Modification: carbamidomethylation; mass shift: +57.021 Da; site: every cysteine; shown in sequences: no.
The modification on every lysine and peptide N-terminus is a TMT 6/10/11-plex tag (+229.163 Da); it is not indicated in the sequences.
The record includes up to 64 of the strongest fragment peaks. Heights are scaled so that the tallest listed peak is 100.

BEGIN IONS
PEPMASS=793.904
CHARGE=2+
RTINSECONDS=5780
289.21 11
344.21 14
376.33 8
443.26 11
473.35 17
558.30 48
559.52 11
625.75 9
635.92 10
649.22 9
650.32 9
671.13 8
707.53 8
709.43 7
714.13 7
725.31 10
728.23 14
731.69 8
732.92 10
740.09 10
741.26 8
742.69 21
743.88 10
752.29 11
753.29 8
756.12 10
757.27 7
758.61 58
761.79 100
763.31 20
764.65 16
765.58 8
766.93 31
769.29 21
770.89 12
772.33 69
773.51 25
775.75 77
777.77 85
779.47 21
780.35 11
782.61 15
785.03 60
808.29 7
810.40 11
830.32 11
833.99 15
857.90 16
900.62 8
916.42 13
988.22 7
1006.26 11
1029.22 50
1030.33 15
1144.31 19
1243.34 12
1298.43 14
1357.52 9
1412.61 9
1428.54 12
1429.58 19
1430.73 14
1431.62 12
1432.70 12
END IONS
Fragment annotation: y2 +NR (289.21); y5 +FYQ(+0.98) (728.23); y7 +ST (916.42); y8 +L (1029.22); y9 +D (1144.31); y10 +V (1243.34); b1 +N (344.21); b2 +V (443.26); b3 +D (558.30); b4 +L (671.13); b5 +S (758.61); b7 +TF (1006.26); b9 +YQ(+0.98) (1298.43); b10 +N (1412.61); b7-H2O (988.22); p-H2O(2+) (785.03); y8 iso1 (1030.33)
Best candidate: NVDLSTFYQ(+0.98)NR
Probability: 90%
Next best: NVDLSTFYQN(+0.98)R - 5%
Same sequence; the site is what is uncertain.
Mods: deamidation on Q9 | Monoisotopic mass: 1585.7939 Da | Intensity explained: 30% | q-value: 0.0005 | Organism: Homo sapiens | Observed mass: 1585.793 Da | Stretches of unproven order: Y8-Q9

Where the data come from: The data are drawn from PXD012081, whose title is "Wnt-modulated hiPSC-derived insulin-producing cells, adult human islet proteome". Biological source: Homo sapiens. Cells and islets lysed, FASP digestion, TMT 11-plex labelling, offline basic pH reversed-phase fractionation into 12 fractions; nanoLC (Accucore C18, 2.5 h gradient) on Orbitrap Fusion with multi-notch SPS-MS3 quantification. Digestion was done with trypsin. Data were collected with CID fragmentation on Orbitrap Fusion. MS2 resolution: low (0.5 m/z tolerance).